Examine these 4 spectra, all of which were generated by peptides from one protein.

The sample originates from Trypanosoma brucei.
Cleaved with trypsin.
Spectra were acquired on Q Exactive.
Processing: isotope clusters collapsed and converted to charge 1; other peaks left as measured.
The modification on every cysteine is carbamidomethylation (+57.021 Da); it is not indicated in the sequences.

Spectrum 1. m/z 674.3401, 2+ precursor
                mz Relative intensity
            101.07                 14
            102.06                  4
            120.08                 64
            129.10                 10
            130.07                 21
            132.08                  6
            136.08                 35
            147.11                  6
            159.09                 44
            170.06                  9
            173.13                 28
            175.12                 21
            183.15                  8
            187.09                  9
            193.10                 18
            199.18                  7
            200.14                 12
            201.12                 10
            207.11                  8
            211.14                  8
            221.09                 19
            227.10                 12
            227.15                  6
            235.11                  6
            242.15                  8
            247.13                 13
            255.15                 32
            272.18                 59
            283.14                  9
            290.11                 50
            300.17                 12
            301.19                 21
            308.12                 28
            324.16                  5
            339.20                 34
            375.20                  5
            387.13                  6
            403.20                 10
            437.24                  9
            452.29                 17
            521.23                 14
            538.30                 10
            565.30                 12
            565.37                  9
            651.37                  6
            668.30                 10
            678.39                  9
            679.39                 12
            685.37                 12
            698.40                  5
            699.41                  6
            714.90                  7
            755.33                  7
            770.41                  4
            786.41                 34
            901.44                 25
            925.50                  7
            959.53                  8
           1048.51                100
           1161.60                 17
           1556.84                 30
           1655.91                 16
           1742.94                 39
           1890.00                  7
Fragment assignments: y1 (175.12) | y4 (538.30) | y5 (685.37) | y6 (786.41) | y7 (901.44) | y8 (1048.51) | y9 (1161.60) | b2 (300.17) | a2 (272.18) | Imm-F (120.08) | Imm-Y (136.08) | Imm-W (159.09)
Candidate peptides:
1. WLFDTFSLYR 0.99

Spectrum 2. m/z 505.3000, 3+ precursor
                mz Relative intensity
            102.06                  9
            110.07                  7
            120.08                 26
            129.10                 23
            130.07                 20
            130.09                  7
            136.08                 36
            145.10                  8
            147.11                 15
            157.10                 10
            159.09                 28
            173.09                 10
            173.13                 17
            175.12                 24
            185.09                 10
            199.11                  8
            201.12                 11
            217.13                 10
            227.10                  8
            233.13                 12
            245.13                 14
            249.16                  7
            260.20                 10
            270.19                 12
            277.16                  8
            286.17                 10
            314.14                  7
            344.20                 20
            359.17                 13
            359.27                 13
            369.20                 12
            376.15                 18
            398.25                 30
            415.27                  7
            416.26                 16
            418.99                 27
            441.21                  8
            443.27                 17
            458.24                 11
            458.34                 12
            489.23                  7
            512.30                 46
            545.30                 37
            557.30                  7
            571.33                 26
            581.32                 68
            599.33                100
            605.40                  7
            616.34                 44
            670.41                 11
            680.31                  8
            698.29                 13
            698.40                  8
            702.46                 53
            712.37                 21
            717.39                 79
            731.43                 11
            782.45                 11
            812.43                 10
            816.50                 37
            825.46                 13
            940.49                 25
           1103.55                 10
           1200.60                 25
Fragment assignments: y1 (147.11) | y2 (260.20) | y3 (359.27) | y4 (458.34) | y5 (605.40) | y6 (702.46) | y7 (816.50) | b2 (270.19) | b3 (398.25) | b4 (512.30) | b5 (599.33) | b6 (698.40) | b7 (812.43) | y1-H2O (129.10) | y1-NH3 (130.09) | b5-H2O (581.32) | a5 (571.33) | internal PFV (344.20) | internal NPF (359.17) | internal PFVV (443.27) | internal VNPF (458.24) | Imm-F (120.08)
Candidate peptides:
1. RLQNSVNPFVVLK 0.99

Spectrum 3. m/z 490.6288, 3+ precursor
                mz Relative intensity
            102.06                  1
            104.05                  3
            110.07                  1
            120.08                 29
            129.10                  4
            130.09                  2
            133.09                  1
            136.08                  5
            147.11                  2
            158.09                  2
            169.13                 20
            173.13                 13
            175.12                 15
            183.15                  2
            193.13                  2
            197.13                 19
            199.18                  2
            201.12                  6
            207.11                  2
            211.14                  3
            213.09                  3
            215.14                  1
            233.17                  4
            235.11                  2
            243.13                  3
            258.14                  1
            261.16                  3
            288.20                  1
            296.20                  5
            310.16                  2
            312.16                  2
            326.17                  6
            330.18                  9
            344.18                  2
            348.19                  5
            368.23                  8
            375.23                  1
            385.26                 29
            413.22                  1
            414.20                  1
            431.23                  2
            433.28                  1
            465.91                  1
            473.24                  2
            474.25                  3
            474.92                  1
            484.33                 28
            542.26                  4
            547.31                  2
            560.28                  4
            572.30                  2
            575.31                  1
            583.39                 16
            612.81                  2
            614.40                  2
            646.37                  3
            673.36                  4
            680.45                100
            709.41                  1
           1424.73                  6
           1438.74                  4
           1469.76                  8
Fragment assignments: y1 (175.12) | y2 (288.20) | y3 (385.26) | y3²⁺ (193.13) | y4 (484.33) | y5 (583.39) | y6 (680.45) | b2 (201.12) | b3 (348.19) | y1-NH3 (158.09) | y3-NH3 (368.23) | b3-H2O (330.18) | b5-H2O (572.30) | b6-H2O (673.36) | a2 (173.13) | internal VP-CO (169.13) | internal PL-CO (183.15) | internal VP (197.13) | internal SF-CO (207.11) | internal PL (211.14) | internal LE-CO (215.14) | internal FL-CO (233.17) | internal SF (235.11) | internal LE (243.13) | internal FL (261.16) | internal VPV (296.20) | internal LET-H2O (326.17) | internal LET (344.18) | Imm-E (102.06) | Imm-F (120.08)
Candidate peptides:
1. LSFLETVPVVPLR 0.99

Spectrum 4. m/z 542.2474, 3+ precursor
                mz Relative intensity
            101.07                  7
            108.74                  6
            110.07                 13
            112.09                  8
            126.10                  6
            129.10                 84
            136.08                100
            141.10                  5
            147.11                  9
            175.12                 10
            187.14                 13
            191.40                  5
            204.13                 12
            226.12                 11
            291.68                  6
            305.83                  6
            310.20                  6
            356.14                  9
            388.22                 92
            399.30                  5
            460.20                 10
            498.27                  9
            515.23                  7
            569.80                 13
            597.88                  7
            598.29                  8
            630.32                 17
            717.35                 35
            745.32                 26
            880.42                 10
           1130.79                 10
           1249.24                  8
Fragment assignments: y1 (147.11) | y2 (204.13) | y4 (388.22) | y6 (630.32) | y7 (717.35) | y8 (880.42) | b5 (598.29) | b6 (745.32) | y1-H2O (129.10) | y5-H2O (498.27) | b2-NH3 (226.12) | internal PEE (356.14) | Imm-Q (101.07) | Imm-Y (136.08)
Candidate peptides:
1. KNPEEM(ox)YSNQPSGK 0.99

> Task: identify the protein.
Alternative oxidase, mitochondrial (AOX, Q26710).

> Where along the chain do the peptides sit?
LSFLETVPVVPLR (41-53), WLFDTFSLYR (97-106), RLQNSVNPFVVLK (283-295), KNPEEMYSNQPSGK (296-309).

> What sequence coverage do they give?
Covered residues: 50/329 (15%).